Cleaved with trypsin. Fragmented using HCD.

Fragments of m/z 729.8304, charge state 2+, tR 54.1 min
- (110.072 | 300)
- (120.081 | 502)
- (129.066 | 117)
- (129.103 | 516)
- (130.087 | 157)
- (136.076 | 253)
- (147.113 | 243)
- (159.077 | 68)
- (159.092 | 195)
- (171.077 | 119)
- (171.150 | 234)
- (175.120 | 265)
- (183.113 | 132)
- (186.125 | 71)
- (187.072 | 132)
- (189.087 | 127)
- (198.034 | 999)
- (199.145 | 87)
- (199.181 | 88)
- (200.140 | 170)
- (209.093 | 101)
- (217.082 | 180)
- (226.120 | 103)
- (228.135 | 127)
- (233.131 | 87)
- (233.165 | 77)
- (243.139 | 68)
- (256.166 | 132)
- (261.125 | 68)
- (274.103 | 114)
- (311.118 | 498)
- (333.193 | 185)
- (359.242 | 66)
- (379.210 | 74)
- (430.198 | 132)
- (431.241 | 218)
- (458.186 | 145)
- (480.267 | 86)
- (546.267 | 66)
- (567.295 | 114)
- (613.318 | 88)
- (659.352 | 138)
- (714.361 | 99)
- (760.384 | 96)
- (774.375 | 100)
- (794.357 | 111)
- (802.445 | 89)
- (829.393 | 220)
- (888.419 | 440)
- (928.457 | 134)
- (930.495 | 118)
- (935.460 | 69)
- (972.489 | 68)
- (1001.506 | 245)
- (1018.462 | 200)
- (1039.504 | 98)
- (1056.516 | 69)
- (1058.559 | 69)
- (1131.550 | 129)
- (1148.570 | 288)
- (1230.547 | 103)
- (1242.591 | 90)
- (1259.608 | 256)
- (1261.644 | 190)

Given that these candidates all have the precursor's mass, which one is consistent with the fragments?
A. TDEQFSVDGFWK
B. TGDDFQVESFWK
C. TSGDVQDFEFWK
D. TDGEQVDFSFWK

D. How many b and y ions does each candidate match? 5 for A, 6 for B, 4 for C and 11 for D.

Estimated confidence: 99%
Peaks accounted for: 120.08 (immonium F), 129.10 (y1-H2O), 130.09 (y1-NH3), 147.11 (y1), 159.09 (immonium W), 189.09 (a2), 217.08 (b2), 274.10 (b3), 333.19 (y2), 480.27 (y3), 567.30 (y4), 714.36 (y5), 829.39 (y6), 928.46 (y7), 1056.52 (y8), 1242.59 (y10)